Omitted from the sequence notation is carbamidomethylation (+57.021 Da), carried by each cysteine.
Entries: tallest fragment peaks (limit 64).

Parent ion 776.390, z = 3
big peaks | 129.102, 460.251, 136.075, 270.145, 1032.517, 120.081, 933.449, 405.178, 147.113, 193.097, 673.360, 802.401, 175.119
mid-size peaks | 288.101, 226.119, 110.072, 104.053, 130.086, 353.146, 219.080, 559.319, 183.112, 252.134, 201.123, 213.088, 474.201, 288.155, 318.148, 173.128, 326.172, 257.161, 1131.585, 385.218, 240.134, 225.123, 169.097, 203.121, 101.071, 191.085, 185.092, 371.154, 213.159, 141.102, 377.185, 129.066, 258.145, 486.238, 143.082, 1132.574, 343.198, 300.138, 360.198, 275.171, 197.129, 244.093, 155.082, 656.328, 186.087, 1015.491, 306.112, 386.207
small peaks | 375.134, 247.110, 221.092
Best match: [+42.0106]-FGDIFRISSMVVMENVGQQK
Confidence: very strong, 99%
Calculated monoisotopic mass: 2326.1450 Da
Matched intensity: 60%
Source protein: ATP-dependent DNA helicase Q1 (RECQL, P46063)
Taxon: Homo sapiens
Order not fixed by the main ion series: F1-G2, D3-M10, G17-Q18
Interpreted peaks:
ion	m/z
immonium Q	101.071
immonium M	104.053
immonium F	120.081
y1-H2O	129.102
y1-NH3	130.086
y1	147.113
b2	247.110
y2-H2O	257.161
y2-NH3	258.145
int(ISS-H2O)	270.145
y2	275.171
int(SSM-H2O)	288.101
int(ISS)	288.155
int(SMV-H2O)	300.138
int(SSM)	306.112
int(SMV)	318.148
int(MEN)	375.134
y3-H2O	385.218
y3-NH3	386.207
int(SSMV)	405.178
y4	460.251
int(VMEN)	474.201
y5	559.319
y6-NH3	656.328
y6	673.360
y7	802.401
y8	933.449
y9-NH3	1015.491
y9	1032.517
y10	1131.585

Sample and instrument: The material is from Homo sapiens. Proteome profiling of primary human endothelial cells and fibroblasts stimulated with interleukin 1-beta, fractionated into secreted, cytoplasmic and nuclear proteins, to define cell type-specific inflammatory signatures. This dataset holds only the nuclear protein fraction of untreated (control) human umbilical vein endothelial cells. Sample details: strain: primary human umbilical vein endothelial cells (HUVEC); material: cells; extract: nuclear protein fraction; treatment: untreated control; method: Q Exactive, data-dependent label-free. Fragmented by HCD.